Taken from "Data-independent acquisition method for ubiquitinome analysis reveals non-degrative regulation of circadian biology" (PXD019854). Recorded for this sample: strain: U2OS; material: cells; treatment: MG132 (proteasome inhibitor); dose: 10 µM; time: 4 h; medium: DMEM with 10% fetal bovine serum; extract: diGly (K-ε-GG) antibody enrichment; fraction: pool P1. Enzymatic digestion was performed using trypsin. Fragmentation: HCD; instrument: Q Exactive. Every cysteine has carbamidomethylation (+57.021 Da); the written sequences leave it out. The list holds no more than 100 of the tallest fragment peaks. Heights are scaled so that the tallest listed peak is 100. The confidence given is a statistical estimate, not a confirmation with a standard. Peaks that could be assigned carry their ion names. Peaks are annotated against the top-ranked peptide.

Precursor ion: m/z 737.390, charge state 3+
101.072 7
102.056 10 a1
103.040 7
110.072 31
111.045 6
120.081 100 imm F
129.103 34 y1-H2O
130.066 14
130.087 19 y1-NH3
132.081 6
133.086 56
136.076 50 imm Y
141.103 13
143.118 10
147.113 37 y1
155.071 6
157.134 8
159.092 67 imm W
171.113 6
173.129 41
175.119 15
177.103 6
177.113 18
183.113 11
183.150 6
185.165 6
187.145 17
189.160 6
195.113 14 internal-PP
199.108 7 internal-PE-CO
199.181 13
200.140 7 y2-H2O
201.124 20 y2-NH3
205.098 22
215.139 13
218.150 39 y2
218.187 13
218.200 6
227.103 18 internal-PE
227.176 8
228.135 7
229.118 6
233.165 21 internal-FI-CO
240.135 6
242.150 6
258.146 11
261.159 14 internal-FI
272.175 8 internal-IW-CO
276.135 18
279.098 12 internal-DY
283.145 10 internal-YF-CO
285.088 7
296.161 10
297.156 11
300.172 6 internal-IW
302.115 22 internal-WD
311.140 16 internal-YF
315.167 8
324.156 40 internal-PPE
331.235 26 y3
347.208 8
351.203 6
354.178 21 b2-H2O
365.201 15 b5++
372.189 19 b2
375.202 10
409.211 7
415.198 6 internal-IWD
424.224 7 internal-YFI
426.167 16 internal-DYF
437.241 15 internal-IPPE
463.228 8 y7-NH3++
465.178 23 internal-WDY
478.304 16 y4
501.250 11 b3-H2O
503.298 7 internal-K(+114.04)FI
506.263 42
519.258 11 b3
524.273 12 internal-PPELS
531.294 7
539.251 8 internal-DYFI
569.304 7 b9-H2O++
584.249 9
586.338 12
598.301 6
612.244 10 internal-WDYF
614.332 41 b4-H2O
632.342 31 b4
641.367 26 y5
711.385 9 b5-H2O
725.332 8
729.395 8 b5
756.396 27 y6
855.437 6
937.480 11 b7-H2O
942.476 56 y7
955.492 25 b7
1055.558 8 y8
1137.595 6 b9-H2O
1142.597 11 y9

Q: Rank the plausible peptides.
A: EK(+114.04)FIPPELSIWDYFIAK
How sure: 0.99

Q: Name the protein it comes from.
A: DmX-like protein 1 (DMXL1, Q9Y485), residues 2422 to 2438.